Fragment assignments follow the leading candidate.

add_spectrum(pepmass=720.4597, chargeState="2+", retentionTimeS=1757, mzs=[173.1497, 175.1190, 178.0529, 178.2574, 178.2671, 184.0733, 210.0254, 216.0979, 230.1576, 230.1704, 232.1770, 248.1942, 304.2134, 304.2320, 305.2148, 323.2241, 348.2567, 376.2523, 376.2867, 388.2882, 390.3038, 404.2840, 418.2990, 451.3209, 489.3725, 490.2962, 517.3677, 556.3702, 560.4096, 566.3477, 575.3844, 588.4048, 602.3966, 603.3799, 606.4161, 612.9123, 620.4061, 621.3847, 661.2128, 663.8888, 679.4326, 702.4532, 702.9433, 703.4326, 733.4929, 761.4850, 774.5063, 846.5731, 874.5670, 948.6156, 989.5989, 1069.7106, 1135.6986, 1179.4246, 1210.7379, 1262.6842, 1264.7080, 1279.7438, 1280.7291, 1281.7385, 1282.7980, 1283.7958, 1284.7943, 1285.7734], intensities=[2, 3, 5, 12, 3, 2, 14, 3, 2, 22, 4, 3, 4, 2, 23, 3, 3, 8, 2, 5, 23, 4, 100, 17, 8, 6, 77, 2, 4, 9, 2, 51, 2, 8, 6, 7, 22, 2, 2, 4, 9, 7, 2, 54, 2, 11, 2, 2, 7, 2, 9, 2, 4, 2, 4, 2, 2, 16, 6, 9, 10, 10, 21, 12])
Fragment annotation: y1 at 451.3209, y2 at 566.3477, y3 at 679.4326, y4^2 at 556.3702, y5^2 at 612.9123, b2 at 216.0979, b4 at 761.4850, b5 at 874.5670, b6 at 989.5989, a4 at 733.4929, a5 at 846.5731, whole tag at 305.2148
Peptide matches:
1. SQLK[TMTpro]IDK[TMTpro] (75%)
Observed mass: 1438.905 Da

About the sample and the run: The sample comes from Mus musculus. The sample: material: heart. Peptides were generated by digestion with trypsin. These are HCD spectra acquired on Orbitrap Fusion Lumos.